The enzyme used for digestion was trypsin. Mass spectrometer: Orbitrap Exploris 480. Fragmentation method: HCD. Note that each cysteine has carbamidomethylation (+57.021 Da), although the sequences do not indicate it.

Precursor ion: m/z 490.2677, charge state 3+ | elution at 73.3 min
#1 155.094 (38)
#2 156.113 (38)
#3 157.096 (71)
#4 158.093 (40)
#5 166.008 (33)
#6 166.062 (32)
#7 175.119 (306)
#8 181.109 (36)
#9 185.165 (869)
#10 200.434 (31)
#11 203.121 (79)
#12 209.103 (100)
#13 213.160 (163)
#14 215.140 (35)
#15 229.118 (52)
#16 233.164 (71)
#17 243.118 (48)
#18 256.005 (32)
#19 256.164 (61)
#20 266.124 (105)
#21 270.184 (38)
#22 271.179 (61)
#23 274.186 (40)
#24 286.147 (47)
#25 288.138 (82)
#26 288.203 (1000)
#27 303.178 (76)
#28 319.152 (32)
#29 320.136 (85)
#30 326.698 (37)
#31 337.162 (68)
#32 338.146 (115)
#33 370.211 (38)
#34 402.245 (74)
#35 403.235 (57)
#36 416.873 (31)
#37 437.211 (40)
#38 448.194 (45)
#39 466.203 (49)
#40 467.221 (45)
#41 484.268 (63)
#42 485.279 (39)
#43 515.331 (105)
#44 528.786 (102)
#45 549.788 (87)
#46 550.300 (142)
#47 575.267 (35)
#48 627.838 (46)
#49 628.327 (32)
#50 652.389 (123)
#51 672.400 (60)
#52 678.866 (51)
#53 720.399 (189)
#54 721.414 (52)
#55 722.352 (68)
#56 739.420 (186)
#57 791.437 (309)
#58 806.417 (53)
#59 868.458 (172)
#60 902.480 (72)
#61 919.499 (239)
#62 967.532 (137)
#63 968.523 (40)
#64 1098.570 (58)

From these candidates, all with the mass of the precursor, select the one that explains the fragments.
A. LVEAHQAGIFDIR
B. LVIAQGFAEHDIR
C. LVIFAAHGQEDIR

Option: A; peptide: LVEAHQAGIFDIR. Matched b and y ion counts: 10 for A, 4 for B and 4 for C.

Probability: 0.99
Assigned peaks: 158.093: y1-NH3, 175.119: y1, 181.109: int. AH-CO, 185.165: a2, 209.103: int. AH, 213.160: b2, 229.118: int. VE, 266.124: int. HQ, 271.179: y2-NH3, 288.203: y2, 320.136: int. EAH-H2O, 337.162: int. AHQ, 338.146: int. EAH, 370.211: int. QAGI, 403.235: y3, 437.211: int. VEAH, 466.203: int. EAHQ, 484.268: precursor-H2O+++, 528.786: y9++, 550.300: b5, 720.399: y6, 791.437: y7, 806.417: b8, 902.480: b9-NH3, 919.499: b9